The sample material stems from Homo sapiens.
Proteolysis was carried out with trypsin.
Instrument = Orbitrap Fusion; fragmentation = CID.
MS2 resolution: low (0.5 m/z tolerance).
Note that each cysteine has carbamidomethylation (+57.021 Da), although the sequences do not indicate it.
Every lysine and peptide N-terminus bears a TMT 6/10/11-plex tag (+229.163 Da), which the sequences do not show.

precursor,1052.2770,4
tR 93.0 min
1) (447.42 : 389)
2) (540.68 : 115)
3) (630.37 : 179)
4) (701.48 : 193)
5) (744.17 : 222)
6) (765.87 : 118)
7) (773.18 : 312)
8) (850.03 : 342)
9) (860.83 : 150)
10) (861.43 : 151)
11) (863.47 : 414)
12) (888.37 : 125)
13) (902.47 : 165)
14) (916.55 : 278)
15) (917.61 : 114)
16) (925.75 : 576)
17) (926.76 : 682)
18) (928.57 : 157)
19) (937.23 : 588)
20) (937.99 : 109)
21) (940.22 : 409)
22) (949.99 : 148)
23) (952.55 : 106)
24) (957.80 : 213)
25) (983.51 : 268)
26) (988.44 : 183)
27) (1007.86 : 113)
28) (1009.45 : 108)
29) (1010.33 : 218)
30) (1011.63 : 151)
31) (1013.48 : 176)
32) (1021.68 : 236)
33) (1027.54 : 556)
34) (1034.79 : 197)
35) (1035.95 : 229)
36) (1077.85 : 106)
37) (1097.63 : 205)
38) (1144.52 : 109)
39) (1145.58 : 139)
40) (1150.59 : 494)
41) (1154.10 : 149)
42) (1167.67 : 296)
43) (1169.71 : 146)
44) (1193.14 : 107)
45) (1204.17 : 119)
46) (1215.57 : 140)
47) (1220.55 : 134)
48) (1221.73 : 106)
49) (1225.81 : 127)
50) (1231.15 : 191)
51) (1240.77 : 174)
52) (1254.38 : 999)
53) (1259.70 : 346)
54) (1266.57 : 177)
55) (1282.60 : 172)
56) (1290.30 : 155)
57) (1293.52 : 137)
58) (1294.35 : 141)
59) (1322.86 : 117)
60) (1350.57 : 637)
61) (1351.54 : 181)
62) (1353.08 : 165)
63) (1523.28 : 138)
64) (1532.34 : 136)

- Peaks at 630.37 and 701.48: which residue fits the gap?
  It works out to 71.11, which fits alanine (A) (residue mass 71.04).

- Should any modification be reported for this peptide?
  No modification to report.

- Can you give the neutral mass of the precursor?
  4205.079 Da, the result of (m/z minus 1.00728) times 4.

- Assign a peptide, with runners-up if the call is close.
  VSTLAGPSSDDENEEESKPEKEDEPQEDAK
Estimated confidence: near certain, 99%

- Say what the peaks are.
  447.42 -> y2+; 630.37 -> b4+; 701.48 -> b5+; 902.47 -> y17+++; 916.55 -> y6+; 917.61 -> y6+ 13C; 937.23 -> y12++; 940.22 -> y18+++; 983.51 -> y19+++; 1011.63 -> b9-H2O+; 1021.68 -> y20+++; 1150.59 -> y24+++; 1167.67 -> b18++; 1193.14 -> y26+++; 1254.38 -> b28+++; 1259.70 -> b11+; 1293.52 -> y29+++; 1353.08 -> y17++

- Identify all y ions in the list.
  y2, y6, y12, y17, y18, y19, y20, y24, y26 and y29.